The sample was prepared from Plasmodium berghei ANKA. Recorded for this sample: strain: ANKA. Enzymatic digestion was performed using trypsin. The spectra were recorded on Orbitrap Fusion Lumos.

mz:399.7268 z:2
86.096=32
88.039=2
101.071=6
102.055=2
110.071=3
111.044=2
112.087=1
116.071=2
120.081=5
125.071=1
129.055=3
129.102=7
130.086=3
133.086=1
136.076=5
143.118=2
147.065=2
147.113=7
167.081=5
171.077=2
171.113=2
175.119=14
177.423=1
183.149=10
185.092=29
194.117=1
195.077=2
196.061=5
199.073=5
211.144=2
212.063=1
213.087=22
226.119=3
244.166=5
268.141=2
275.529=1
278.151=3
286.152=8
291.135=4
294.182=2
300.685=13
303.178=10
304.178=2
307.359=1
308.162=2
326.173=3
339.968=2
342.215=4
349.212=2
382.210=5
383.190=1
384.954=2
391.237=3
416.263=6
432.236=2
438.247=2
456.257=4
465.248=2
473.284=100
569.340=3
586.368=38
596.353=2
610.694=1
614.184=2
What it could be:
1) DPIGIQR	99%
Modified residues: none
Monoisotopic mass: 797.4396 Da
Precursor error: -0.6 ppm
Share of listed intensity explained: 71%
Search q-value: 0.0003
Protein: Glideosome-associated connector (PBANKA_1137800, A0A509APX7)
Protein positions: 1784-1790
Taxon: Plasmodium berghei
Residues whose order the peaks leave open: none
Fragment matches: 86.10 (Imm-L/I), 88.04 (a1), 101.07 (Imm-Q), 112.09 (Imm-R-NH3), 143.12 (internal-IG-CO), 171.11 (internal-IG), 175.12 (y1), 183.15 (internal-PI-CO), 185.09 (a2), 195.08 (b2-H2O), 211.14 (internal-PI), 213.09 (b2), 286.15 (y2-NH3), 303.18 (y2), 308.16 (b3-H2O), 326.17 (b3), 342.22 (y6^2), 383.19 (b4), 416.26 (y3), 456.26 (y4-NH3), 473.28 (y4), 569.34 (y5-NH3), 586.37 (y5)